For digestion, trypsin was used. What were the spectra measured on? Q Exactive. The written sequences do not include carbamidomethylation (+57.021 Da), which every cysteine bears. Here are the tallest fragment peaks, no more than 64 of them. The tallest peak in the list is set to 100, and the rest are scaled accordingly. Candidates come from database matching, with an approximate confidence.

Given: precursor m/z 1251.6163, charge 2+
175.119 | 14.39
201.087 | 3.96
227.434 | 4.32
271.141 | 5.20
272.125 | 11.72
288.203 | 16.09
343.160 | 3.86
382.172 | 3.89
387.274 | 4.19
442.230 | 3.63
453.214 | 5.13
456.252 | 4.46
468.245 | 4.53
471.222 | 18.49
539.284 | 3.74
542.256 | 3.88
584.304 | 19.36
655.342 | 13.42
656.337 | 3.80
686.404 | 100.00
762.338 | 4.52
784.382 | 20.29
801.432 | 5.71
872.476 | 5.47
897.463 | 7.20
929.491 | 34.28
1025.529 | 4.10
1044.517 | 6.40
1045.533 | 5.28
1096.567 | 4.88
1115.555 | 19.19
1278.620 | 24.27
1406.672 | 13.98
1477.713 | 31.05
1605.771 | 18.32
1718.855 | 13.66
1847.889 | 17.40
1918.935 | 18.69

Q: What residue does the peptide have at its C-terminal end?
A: The residue is arginine (R).

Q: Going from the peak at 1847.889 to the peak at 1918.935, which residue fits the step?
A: The two peaks differ by 71.046; this matches alanine (A), residue mass 71.037.

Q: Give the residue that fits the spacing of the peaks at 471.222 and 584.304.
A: Measured gap 113.082 versus residue mass 113.084: a match to leucine or isoleucine (L/I).

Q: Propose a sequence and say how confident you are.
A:
* GAAAEALAELQAQYADGADPMAVLR - 99%

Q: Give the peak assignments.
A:
175.12: y_1 +R
288.20: y_2 +L
387.27: y_3 +V
686.40: y_6 +PMA
801.43: y_7 +D
872.48: y_8 +A
929.49: y_9 +G
1044.52: y_10 +D
1115.56: y_11 +A
1278.62: y_12 +Y
1406.67: y_13 +Q
1477.71: y_14 +A
1605.77: y_15 +Q
1718.86: y_16 +L
1847.89: y_17 +E
1918.94: y_18 +A
271.14: b_4
471.22: b_6 +EA
584.30: b_7 +L
655.34: b_8 +A
784.38: b_9 +E
897.46: b_10 +L
1025.53: b_11 +Q
1096.57: b_12 +A
382.17: b_5-H2O
453.21: b_6-H2O
201.09: int AE
272.13: int AAE
343.16: int AAAE
442.23: int AELQ

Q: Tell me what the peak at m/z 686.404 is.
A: Identity of m/z 686.404: y_6 - the last 6 residues (PMAVLR), charge 1+.

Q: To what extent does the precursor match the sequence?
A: Error -1.6 ppm vs. calculated m/z 1251.6183.

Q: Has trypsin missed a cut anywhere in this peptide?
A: None.

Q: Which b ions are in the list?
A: b4, b6, b7, b8, b9, b10, b11 and b12.